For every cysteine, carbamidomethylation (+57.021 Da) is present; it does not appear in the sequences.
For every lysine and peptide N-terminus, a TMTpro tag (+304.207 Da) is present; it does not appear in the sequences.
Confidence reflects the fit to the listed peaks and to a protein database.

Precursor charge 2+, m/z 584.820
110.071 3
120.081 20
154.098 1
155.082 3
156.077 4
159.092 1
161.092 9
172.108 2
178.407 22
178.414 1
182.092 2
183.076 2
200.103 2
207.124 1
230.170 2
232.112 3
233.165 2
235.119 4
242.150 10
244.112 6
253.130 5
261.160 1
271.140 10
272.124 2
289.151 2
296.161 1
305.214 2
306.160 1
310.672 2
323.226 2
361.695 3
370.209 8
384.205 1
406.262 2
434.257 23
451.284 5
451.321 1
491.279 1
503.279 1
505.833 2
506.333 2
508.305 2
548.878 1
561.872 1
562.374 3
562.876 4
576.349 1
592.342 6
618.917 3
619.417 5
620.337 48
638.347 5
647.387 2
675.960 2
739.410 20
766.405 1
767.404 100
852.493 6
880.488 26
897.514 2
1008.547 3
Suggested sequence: EWFLQAA 0.90
Modifications: only the fixed ones; Formula: C50[13C]7H82N10[15N]2O14; Calculated monoisotopic mass: 1167.6249 Da; Explained intensity: 71%; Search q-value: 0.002; Protein: Glucose-6-phosphate isomerase (GPI, P06744); Position in protein: 227-233; Species: Homo sapiens; Precursor neutral mass: 1167.625 Da; Termini: one end was not made by the enzyme; Order not fixed by the main ion series: none
Ion assignments: 161.092 is y2, 289.151 is y3, 434.257 is b1, 620.337 is b2, 767.404 is b3, 880.488 is b4, 1008.547 is b5, 271.140 is y3-H2O, 272.124 is y3-NH3, 406.262 is a1, 592.342 is a2, 739.410 is a3, 852.493 is a4, 172.108 is QA-CO internal, 200.103 is QA internal, 233.165 is FL-CO internal, 242.150 is LQ internal, 261.160 is FL internal, 120.081 is F immonium, 159.092 is W immonium, 305.214 is cleaved tag

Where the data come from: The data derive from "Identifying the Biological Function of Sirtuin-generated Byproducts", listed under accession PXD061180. In terms of species, the sample is from Homo sapiens. Conditions of this sample: strain: HCT116; material: cell lysate; extract: soluble fraction after 48-58 °C heat gradient; multiplexed treatments: water control, O-acetyl-ADP-ribose, ADP-ribose, nicotinamide, NAD, AMP (1 mM each). The digesting enzyme was trypsin. Measured on Orbitrap Fusion Lumos (HCD).